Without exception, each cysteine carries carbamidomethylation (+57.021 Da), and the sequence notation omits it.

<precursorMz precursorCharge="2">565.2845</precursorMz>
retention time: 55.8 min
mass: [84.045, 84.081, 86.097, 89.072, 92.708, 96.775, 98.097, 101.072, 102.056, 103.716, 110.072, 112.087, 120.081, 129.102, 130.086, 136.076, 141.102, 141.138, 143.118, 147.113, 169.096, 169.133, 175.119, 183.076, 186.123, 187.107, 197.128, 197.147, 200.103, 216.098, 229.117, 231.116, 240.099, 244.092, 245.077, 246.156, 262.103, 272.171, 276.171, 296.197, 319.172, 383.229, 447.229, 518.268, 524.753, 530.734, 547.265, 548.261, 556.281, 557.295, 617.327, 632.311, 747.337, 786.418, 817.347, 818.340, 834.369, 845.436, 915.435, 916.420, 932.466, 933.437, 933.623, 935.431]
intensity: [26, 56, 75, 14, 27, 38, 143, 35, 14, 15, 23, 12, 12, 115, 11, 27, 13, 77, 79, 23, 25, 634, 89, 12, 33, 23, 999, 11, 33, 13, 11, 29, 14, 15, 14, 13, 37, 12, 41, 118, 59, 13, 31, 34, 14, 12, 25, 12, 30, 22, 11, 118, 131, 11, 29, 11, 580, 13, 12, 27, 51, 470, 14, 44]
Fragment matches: immonium Q-NH3 84.045; a1 98.097; immonium Q 101.072; immonium R-NH3 112.087; VS-H2O internal 169.096; a2 169.133; y1 175.119; VS internal 187.107; b2 197.128; AQ internal 200.103; b3 296.197; y3 319.172; b4 383.229; y4 447.229; y5 518.268; precursor-H2O(2+) 556.281; y6 632.311; y7 747.337; y8-NH3 817.347; y8 834.369; y9-H2O 915.435; y9 933.437
Candidate: [Delta:H(2)C(2)]-VAVSDNAQGSR (75%)
Precursor neutral mass: 1128.554 Da

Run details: The sample: organism: Synechococcus; treatment: cyanophage infection. The sample was digested using trypsin. Spectra from Q Exactive, fragmentation method HCD.